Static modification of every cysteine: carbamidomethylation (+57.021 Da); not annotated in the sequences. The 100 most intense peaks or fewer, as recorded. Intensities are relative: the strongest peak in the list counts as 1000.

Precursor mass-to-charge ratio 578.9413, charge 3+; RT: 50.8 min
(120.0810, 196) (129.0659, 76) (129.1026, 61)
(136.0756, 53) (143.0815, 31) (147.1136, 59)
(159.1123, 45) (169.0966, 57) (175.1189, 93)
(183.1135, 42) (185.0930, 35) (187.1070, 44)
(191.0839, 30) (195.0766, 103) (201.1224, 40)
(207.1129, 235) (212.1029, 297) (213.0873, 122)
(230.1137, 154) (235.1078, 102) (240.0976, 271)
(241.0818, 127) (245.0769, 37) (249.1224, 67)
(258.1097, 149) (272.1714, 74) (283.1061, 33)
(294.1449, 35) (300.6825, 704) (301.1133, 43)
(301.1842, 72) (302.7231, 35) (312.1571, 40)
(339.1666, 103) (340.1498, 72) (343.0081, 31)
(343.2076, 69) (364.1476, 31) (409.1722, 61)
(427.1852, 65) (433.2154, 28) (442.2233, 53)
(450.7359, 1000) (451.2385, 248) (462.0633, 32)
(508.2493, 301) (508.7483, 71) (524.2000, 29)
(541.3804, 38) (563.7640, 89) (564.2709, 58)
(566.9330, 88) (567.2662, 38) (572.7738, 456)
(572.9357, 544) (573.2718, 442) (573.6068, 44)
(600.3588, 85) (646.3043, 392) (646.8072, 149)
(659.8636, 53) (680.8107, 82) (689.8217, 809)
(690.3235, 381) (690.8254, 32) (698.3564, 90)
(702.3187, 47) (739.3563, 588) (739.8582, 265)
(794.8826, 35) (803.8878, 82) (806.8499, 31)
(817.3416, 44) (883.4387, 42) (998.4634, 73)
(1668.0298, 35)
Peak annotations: 175.1189 is y1 +R, 272.1714 is y2 +P, 343.2076 is y3 +A, 600.3588 is y5 +TR, 300.6825 is y5^2, 450.7359 is y8^2 +GQD, 508.2493 is y9^2 +D, 572.7738 is y10^2 +E, 646.3043 is y11^2 +F, 689.8217 is y12^2 +S, 739.3563 is y13^2 +V, 258.1097 is b2 +QE, 698.3564 is y6-NH3, 883.4387 is y8-NH3, 442.2233 is y8-NH3^2, 998.4634 is y9-NH3, 563.7640 is y10-H2O^2, 680.8107 is y12-H2O^2, 240.0976 is b2-H2O, 241.0818 is b2-NH3, 339.1666 is b3-H2O, 340.1498 is b3-NH3, 427.1852 is b4-NH3, 817.3416 is b7-H2O, 230.1137 is a2, 572.9357 is precursor-H2O^3, 159.1123 is int VS-CO, 169.0966 is int AP, 187.1070 is int VS, 207.1129 is int SF-CO, 235.1078 is int SF, 245.0769 is int ED, 301.1133 is int DGQ, 364.1476 is int SFE, 120.0810 is Imm-F, 301.1842 is y5^2 M+1, 451.2385 is y8^2 M+1, 508.7483 is y9^2 M+1, 564.2709 is y10-H2O^2 M+1, 573.2718 is precursor-H2O^3 M+1, 573.6068 is precursor-H2O^3 M+2, 646.8072 is y11^2 M+1, 690.3235 is y12^2 M+1, 690.8254 is y12^2 M+2, 739.8582 is y13^2 M+1
Leading candidate: QEVSFEDGQDTRAPR
P(correct): 0.99
Alternatives: none found
PTMs: none; Elemental formula: C71H111N23O28; Precursor error: +3.0 ppm; Intensity explained: 84%; Cleavages seen: 10 of 14; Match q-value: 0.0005; Organism: Caenorhabditis elegans; Order taken from the database: Q1-E2, G8-D10, T11-R12

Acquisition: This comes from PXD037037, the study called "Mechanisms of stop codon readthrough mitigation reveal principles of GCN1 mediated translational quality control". The study's record names Caenorhabditis elegans and Homo sapiens. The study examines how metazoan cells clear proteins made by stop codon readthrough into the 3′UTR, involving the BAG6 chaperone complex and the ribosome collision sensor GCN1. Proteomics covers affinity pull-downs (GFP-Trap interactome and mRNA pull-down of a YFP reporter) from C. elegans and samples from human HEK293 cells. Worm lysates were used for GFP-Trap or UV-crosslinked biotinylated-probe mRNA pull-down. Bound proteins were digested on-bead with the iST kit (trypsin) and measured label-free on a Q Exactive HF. Proteins were cut into peptides with trypsin. Peptides were fragmented with HCD and the spectra were recorded on Q Exactive HF.